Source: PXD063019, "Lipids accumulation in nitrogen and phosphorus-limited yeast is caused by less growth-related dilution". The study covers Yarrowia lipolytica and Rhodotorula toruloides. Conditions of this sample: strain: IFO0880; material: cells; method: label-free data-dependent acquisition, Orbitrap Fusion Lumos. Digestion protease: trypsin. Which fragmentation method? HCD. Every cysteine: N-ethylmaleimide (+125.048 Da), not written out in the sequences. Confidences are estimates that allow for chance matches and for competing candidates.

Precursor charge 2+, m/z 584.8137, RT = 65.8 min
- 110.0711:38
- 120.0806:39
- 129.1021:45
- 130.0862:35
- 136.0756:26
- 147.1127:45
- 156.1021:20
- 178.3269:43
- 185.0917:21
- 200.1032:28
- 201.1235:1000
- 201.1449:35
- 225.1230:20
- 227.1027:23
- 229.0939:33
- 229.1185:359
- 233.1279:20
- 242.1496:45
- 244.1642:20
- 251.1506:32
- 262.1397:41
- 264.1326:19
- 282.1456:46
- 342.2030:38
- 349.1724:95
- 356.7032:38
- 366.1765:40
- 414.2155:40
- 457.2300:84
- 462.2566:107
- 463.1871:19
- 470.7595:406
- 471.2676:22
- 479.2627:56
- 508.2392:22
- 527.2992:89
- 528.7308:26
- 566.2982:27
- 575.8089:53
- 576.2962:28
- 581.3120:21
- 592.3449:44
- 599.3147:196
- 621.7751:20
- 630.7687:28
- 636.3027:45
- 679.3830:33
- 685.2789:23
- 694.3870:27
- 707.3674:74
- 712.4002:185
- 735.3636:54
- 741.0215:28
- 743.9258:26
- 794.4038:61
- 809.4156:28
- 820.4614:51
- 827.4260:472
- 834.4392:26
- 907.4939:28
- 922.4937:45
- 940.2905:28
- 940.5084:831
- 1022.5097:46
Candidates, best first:
#1 DILDLHLSDK (firm)
PTMs: none
Precursor error: -0.6 ppm
Share of listed intensity explained: 82%
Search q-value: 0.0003
Residues whose order the peaks leave open: none
Peak annotations: 110.0711 [immonium H] | 129.1021 [y1-H2O] | 130.0862 [y1-NH3] | 147.1127 [y1] | 201.1235 [a2] | 229.1185 [b2] | 251.1506 [internal LH] | 262.1397 [y2] | 342.2030 [b3] | 349.1724 [y3] | 356.7032 [y6²⁺] | 366.1765 [internal DLH] | 414.2155 [y7²⁺] | 457.2300 [b4] | 462.2566 [y4] | 470.7595 [y8²⁺] | 479.2627 [internal LDLH] | 527.2992 [y9²⁺] | 575.8089 [precursor-H2O²⁺] | 576.2962 [precursor-NH3²⁺] | 599.3147 [y5] | 694.3870 [y6-H2O] | 707.3674 [b6] | 712.4002 [y6] | 809.4156 [y7-H2O] | 820.4614 [b7] | 827.4260 [y7] | 907.4939 [b8] | 922.4937 [y8-H2O] | 940.5084 [y8] | 1022.5097 [b9]